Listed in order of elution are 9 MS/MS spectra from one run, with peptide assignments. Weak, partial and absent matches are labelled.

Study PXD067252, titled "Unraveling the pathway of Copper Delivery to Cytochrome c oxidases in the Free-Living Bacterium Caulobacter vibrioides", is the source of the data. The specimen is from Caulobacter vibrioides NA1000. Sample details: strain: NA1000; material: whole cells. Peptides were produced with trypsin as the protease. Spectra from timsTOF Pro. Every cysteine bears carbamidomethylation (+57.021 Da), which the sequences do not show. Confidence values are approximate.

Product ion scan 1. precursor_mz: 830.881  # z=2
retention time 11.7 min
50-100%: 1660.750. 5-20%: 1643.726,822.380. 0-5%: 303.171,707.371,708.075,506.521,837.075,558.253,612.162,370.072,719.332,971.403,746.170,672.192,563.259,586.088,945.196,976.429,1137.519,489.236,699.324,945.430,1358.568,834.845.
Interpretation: QAEAERQETEADQR (good)
Explained intensity: 72%
Backbone bonds with an ion: 4 of 13
Matched peaks: 1660.75 precursor, 822.38 precursor-NH3++, 558.25 y9-NH3++, 719.33 y6, 976.43 y8, 489.24 y4, 1358.57 b12

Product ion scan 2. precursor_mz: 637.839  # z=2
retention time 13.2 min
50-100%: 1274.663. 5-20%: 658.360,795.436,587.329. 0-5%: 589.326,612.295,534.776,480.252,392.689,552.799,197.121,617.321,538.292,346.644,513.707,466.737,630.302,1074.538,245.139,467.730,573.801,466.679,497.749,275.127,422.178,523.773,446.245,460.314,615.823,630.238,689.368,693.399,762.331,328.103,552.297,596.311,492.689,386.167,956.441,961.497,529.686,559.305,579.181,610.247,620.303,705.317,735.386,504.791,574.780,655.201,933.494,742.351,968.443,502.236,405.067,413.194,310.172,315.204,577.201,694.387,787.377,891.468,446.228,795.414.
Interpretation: TAGLHHAAANGVR (good)
Explained intensity: 45%
Backbone bonds with an ion: 4 of 12
Matched peaks: 1274.66 precursor, 658.36 y7, 587.33 y6, 480.25 b5, 617.32 b6, 466.74 y9++, 795.41 y8

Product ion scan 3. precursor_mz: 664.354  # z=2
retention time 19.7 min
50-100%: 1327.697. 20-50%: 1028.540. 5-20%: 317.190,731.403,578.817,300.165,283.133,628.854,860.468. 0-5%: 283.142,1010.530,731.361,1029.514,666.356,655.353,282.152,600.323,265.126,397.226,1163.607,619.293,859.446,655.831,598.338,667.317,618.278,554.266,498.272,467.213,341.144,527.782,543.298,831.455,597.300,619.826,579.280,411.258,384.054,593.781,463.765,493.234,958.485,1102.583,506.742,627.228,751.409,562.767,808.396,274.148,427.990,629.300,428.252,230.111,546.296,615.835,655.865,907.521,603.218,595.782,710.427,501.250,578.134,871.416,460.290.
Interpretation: AGPDKQAAEALTR (good)
Explained intensity: 43%
Backbone bonds with an ion: 5 of 12
Matched peaks: 1327.70 precursor, 731.40 y7, 655.35 precursor-H2O++, 600.32 y11++, 655.83 precursor-NH3++, 341.14 b4, 597.30 b6, 619.83 y12-H2O++, 579.28 b6-H2O, 1102.58 y10, 460.29 y4

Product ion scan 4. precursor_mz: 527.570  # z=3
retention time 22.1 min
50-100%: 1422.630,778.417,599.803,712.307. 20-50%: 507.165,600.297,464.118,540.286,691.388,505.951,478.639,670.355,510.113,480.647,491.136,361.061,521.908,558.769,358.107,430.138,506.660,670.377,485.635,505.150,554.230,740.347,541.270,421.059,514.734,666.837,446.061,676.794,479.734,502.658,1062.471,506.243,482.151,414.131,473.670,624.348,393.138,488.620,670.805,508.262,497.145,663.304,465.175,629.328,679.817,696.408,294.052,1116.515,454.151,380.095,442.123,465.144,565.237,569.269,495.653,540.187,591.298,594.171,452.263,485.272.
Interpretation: SACAEM[+15.9949]HSGFQALR (tentative)
Matched peaks: 1422.63 y12, 778.42 y7, 691.39 y6, 393.14 b7-H2O++, 465.18 b9-H2O++

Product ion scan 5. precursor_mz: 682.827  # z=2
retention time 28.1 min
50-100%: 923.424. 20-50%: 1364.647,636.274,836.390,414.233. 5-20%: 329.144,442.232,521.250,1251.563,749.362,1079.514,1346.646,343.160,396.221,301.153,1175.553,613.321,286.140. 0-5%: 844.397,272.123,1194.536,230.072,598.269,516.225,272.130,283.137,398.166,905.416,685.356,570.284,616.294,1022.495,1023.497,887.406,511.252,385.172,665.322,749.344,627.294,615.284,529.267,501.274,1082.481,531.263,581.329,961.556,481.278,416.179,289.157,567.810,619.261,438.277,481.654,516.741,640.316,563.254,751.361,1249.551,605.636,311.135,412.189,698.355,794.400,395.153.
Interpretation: IGDGVSSIDTMNR (firm)
Explained intensity: 76%
Backbone bonds with an ion: 10 of 12
Matched peaks: 923.42 y8, 1364.65 precursor, 636.27 y5, 836.39 y7, 414.23 a5, 329.14 internal-GDGV, 442.23 b5, 521.25 y4, 1251.56 y12, 749.36 y6, 1079.51 y10, 343.16 b4, 286.14 b3, 844.40 b9, 272.12 internal-DGV, 1194.54 y11, 272.13 y2-NH3, 905.42 y8-H2O, 616.29 b7, 1022.50 y9, 1023.50 y9 isotope, 511.25 b6-H2O, 529.27 b6, 531.26 y10-H2O++, 289.16 y2, 619.26 y5-NH3

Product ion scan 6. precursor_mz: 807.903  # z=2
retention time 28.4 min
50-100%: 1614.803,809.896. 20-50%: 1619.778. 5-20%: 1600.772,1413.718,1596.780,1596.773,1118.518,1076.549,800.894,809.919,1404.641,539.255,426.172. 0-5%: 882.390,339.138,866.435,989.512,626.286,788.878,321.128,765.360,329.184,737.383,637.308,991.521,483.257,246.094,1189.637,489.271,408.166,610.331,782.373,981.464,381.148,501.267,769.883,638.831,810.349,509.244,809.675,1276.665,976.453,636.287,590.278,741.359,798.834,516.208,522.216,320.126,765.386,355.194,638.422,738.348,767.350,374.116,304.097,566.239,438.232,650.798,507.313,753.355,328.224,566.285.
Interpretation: SNHSISGWSAVGGTVR (good)
Explained intensity: 16%
Backbone bonds with an ion: 6 of 15
Matched peaks: 1413.72 y14, 1076.55 y11, 539.26 b5, 426.17 b4, 339.14 b3, 989.51 y10, 626.29 b6, 321.13 b3-H2O, 1189.64 y12, 489.27 y5, 408.17 b4-H2O, 638.83 y13++, 1276.67 y13

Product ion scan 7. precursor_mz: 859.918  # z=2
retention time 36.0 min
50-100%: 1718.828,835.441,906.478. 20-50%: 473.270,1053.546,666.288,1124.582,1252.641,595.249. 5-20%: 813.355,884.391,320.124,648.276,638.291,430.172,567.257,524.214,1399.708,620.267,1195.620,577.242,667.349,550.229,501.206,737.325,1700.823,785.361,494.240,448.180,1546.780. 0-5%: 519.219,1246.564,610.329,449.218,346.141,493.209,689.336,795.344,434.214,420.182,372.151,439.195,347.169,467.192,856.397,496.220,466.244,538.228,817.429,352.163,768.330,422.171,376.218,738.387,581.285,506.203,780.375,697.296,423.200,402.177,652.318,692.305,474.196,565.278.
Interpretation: GDFFGAAFAPAGHPSAAK (firm)
Explained intensity: 83%
Backbone bonds with an ion: 13 of 17
Matched peaks: 1718.83 precursor, 835.44 y9, 906.48 y10, 473.27 y5, 1053.55 y11, 666.29 b7, 1124.58 y12, 1252.64 y14, 595.25 b6, 813.36 b8, 884.39 b9, 320.12 b3, 648.28 b7-H2O, 638.29 a7, 567.26 a6, 524.21 b5, 1399.71 y15, 1195.62 y13, 577.24 b6-H2O, 667.35 y7, 785.36 a8, 1546.78 y16, 1246.56 b13, 610.33 y6, 795.34 b8-H2O, 439.20 a4, 347.17 internal-FGAA, 467.19 b4, 856.40 a9, 496.22 a5, 817.43 y9-H2O, 352.16 internal-FFG, 376.22 y4, 738.39 y8, 506.20 b5-H2O, 423.20 internal-FFGA

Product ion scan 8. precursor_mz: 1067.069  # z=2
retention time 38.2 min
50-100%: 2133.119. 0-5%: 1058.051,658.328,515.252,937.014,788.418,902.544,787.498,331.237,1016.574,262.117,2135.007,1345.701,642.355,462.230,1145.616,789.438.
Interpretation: FNVTAAALAEENDLKSGAAIK (good)
Explained intensity: 96%
Backbone bonds with an ion: 8 of 20
Matched peaks: 2133.12 precursor, 1058.05 precursor-H2O++, 658.33 b7-NH3, 515.25 b5-H2O, 788.42 b8, 902.54 y9, 787.50 y8, 331.24 y3, 1016.57 y10, 262.12 b2, 1345.70 y13, 462.23 b4, 1145.62 y11

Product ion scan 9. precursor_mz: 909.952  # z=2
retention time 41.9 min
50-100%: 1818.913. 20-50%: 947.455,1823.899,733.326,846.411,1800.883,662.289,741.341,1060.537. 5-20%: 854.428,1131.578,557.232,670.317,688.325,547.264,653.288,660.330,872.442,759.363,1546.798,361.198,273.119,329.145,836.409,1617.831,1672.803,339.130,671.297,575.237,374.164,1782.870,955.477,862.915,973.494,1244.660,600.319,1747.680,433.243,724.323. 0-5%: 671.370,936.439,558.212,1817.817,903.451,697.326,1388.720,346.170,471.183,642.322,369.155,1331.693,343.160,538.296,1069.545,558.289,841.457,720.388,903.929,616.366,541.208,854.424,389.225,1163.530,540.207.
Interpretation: SNATGGSLALTLADDAWR (firm)
Explained intensity: 52%
Backbone bonds with an ion: 14 of 17
Matched peaks: 947.46 y8, 733.33 y6, 846.41 y7, 662.29 y5, 1060.54 y9, 854.43 b10-H2O, 1131.58 y10, 557.23 b7-H2O, 670.32 b8-H2O, 688.33 b8, 547.26 y4, 660.33 a8, 872.44 b10, 759.36 b9, 1546.80 y15, 361.20 y2, 273.12 b3, 1617.83 y16, 671.30 b8-NH3, 575.24 b7, 374.16 b4, 955.48 b11-H2O, 973.49 b11, 1244.66 y11, 558.21 b7-NH3, 1388.72 y13, 346.17 a4, 471.18 b6-NH3, 1331.69 y12, 1069.55 b12-NH3